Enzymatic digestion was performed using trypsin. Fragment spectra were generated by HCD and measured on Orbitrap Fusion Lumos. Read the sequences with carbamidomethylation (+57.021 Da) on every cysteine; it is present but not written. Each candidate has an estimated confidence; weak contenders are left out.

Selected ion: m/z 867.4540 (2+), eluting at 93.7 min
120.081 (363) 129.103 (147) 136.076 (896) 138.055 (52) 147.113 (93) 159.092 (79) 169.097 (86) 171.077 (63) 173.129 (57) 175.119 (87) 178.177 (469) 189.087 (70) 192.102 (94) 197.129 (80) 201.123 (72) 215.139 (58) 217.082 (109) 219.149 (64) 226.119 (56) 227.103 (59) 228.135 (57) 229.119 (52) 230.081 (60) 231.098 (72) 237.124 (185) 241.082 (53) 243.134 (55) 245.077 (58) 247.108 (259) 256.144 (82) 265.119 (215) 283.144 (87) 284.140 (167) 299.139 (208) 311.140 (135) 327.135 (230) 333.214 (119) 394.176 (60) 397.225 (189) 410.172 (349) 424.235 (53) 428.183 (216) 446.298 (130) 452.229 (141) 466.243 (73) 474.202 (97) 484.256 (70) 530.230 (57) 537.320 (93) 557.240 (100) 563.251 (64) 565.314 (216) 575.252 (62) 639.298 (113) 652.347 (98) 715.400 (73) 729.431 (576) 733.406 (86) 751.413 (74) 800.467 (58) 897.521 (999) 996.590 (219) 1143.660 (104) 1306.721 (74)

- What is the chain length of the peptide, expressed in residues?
  14 amino acid residues.

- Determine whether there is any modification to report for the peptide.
  No modification to report.

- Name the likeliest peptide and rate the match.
  1) YTYYFVPAPWLSVK [99%]

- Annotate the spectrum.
  147.113 [y1], 333.214 [y3], 446.298 [y4], 729.431 [y6], 800.467 [y7], 897.521 [y8], 996.590 [y9], 1143.660 [y10], 1306.721 [y11], 265.119 [b2], 428.183 [b3], 129.103 [y1-H2O], 247.108 [b2-H2O], 410.172 [b3-H2O], 237.124 [a2], 169.097 [int(PA)], 173.129 [int(LS-CO)], 197.129 [int(VP)], 201.123 [int(LS)], 256.144 [int(PW-CO)], 283.144 [int(YF-CO)], 284.140 [int(PW)], 299.139 [int(YY-CO)], 311.140 [int(YF)], 327.135 [int(YY)], 397.225 [int(PWL)], 452.229 [int(PAPW)], 474.202 [int(YYF)], 484.256 [int(PWLS)], 565.314 [int(PAPWL)], 575.252 [int(TYYF)], 652.347 [int(PAPWLS)], 120.081 [Imm-F], 136.076 [Imm-Y], 159.092 [Imm-W]

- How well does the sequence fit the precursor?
  Calculated m/z 867.4505 implies an error of +4.0 ppm.

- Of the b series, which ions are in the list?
  b2 and b3.

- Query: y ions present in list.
  y1, y3, y4, y6, y7, y8, y9, y10 and y11.